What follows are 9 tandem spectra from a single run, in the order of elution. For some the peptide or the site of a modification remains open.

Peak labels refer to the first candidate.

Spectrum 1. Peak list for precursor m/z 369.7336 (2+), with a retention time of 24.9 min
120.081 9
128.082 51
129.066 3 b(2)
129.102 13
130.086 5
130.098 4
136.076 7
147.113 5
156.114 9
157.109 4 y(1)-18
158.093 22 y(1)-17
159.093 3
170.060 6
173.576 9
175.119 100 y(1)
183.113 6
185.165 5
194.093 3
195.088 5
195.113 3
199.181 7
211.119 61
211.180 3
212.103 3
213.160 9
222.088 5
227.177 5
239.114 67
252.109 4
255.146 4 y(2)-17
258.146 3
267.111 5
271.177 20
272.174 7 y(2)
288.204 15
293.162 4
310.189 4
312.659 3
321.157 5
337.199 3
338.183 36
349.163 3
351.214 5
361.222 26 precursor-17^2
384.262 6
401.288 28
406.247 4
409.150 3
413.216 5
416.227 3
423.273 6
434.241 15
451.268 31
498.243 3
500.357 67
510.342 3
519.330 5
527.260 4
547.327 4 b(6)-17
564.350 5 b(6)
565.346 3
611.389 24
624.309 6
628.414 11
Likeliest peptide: AGPLKPR - more likely than not

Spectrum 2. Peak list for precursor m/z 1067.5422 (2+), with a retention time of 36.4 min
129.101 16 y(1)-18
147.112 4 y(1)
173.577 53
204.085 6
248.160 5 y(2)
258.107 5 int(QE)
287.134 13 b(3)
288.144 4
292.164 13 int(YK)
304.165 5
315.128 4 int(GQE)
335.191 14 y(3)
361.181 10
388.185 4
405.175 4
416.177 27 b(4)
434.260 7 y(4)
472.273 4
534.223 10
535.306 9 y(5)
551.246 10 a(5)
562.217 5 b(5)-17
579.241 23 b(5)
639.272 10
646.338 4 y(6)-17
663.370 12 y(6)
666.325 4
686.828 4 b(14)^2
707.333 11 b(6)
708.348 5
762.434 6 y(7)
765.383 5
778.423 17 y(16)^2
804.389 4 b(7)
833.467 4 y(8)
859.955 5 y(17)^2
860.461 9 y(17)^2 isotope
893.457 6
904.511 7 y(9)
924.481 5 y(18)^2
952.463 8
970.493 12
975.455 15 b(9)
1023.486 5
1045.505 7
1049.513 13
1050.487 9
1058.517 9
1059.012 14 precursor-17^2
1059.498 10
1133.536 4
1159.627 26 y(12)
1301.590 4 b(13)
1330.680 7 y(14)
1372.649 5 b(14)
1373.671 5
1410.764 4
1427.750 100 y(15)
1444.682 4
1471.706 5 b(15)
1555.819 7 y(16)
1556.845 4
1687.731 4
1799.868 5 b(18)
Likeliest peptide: TGQEYKPGNPSAAAVQTVSTK - almost certain
Mods: none | Organism: Mus musculus

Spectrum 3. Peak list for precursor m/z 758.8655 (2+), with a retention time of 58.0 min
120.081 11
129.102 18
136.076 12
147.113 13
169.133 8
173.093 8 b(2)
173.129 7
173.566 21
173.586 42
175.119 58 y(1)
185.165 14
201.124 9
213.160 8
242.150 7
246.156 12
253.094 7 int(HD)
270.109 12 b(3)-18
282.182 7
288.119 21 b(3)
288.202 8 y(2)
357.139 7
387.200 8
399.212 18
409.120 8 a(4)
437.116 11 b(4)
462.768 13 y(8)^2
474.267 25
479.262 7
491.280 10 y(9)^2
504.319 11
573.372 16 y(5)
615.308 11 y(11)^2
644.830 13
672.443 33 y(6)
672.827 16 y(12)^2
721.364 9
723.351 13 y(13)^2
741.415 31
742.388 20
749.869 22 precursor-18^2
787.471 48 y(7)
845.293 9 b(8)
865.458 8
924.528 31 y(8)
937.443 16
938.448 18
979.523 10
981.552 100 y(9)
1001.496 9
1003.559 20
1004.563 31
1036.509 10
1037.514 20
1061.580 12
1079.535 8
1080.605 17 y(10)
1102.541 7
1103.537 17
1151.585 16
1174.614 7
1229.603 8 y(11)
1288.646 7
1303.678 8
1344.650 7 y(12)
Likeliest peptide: ATDC[+45.9877]VGHDVATLLR - almost certain
Mods: methylthio (MMTS) blocking on C4 | Organism: Mus musculus

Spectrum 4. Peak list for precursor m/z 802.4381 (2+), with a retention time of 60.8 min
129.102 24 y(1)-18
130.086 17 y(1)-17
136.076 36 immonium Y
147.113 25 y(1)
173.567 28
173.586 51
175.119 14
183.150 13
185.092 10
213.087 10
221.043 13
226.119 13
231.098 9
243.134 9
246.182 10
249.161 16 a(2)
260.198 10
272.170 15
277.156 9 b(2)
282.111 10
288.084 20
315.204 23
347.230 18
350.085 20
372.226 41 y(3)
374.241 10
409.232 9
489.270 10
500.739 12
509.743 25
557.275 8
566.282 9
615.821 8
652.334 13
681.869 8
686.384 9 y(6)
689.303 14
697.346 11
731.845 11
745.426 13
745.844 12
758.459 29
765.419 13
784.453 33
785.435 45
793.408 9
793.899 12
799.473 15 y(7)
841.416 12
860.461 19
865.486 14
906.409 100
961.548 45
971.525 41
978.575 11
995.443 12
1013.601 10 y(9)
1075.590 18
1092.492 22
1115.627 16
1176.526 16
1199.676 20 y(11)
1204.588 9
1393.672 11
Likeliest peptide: LYQGETLLNSLPQK - almost certain
Mods: none | Organism: Mus musculus

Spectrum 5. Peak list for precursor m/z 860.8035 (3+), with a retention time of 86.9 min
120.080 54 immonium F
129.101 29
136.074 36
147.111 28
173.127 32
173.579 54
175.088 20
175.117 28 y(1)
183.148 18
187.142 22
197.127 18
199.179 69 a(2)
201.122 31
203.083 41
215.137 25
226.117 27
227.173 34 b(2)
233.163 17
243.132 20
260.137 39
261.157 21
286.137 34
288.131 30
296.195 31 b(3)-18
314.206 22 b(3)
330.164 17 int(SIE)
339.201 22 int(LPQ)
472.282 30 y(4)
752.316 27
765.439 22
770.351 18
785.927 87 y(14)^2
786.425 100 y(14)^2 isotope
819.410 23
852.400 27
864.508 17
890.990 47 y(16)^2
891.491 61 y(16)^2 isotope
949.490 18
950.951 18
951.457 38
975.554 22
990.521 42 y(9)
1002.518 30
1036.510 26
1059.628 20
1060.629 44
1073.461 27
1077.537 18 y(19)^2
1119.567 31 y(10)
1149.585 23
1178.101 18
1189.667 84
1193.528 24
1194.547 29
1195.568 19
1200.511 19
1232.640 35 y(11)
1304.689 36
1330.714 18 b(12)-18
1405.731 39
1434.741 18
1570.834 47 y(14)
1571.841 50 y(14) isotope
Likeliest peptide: IISIEEDPLPQLLEGGFEKPLSR - highly likely
Mods: none | Organism: Mus musculus

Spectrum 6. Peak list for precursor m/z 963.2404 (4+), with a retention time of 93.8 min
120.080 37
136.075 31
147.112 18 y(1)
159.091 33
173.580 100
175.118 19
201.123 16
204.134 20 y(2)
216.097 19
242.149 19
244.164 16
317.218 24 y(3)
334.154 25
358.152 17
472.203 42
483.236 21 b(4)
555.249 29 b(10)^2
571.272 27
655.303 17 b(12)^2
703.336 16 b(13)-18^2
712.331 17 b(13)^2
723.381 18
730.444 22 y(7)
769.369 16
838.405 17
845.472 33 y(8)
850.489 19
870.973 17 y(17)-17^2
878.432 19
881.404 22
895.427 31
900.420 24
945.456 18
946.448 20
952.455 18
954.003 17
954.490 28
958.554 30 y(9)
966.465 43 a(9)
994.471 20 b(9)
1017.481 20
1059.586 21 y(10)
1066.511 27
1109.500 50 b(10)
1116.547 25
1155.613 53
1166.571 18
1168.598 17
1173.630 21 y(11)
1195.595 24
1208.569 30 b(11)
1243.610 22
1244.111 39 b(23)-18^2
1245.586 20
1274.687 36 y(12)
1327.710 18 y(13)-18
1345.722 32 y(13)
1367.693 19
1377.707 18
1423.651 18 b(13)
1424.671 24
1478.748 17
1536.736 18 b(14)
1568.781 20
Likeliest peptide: MIHTPDADLDVTNILQADEPTTLATNTLDLNSVLGK - highly likely
Mods: none | Organism: Mus musculus

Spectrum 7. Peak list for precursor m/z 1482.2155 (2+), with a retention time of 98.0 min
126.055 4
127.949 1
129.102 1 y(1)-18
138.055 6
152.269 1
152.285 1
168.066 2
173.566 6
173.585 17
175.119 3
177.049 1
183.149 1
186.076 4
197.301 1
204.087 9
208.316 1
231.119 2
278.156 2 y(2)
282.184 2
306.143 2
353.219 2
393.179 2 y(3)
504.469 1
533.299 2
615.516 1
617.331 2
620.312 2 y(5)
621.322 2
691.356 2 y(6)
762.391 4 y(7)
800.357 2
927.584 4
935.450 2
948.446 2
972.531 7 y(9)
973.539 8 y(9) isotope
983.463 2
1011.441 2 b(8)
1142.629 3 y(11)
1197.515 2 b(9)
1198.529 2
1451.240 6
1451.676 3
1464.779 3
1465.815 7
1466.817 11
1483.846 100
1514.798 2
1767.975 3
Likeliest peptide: DYLM[+15.9949]STHFWGPVANWGLPIAAINDMK - highly likely
Mods: oxidation on M4 | Organism: Mus musculus

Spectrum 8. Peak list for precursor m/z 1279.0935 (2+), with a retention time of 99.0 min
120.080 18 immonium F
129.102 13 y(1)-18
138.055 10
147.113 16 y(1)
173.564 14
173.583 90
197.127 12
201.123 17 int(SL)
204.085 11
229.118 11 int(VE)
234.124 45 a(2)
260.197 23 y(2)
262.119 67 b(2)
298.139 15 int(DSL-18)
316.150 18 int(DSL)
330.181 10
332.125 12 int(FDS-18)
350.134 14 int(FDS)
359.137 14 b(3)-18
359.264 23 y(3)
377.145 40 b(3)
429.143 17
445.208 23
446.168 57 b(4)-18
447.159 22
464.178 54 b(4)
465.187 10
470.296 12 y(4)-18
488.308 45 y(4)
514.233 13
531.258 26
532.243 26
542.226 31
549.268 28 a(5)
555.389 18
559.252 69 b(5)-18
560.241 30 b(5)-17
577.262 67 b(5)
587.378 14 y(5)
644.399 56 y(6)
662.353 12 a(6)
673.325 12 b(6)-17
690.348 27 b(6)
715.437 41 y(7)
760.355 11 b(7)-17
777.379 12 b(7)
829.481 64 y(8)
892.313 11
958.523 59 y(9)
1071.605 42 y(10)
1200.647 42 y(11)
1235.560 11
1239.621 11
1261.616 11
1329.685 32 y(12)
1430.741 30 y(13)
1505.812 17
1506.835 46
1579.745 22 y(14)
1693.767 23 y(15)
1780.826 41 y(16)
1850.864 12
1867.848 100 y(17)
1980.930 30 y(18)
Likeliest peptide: NFDSLISSNC[+45.9877]TEELENAGVEVLK - almost certain
Mods: methylthio (MMTS) blocking on C10 | Organism: Mus musculus

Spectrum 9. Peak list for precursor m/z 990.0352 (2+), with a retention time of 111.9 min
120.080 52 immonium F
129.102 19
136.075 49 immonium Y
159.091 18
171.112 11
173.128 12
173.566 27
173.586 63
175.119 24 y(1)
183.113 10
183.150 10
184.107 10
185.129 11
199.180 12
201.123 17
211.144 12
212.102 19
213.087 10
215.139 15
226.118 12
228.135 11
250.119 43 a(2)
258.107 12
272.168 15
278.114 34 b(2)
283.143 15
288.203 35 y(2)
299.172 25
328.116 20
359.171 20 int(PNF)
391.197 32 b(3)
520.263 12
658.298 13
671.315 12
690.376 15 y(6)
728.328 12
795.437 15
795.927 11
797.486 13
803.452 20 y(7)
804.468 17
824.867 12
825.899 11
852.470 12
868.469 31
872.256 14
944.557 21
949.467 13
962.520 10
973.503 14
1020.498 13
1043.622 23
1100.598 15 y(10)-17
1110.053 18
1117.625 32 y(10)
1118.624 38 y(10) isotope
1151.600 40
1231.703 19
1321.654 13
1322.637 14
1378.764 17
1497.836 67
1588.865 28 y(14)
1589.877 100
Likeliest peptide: NYLPNFIQSVLSSIDLR - highly likely
Mods: none | Organism: Mus musculus

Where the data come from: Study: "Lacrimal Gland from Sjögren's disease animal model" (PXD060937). The sample was prepared from Mus musculus. Sample conditions: material: lacrimal gland; strain: NOR/LtJ (NOD-derived); health: Sjögren's disease model (dry eye); time: 38 weeks of age; extract: urea lysate, S-Trap tryptic digest. Proteolysis: trypsin. For these measurements the instrument was Orbitrap Fusion ETD and fragmentation was done by HCD.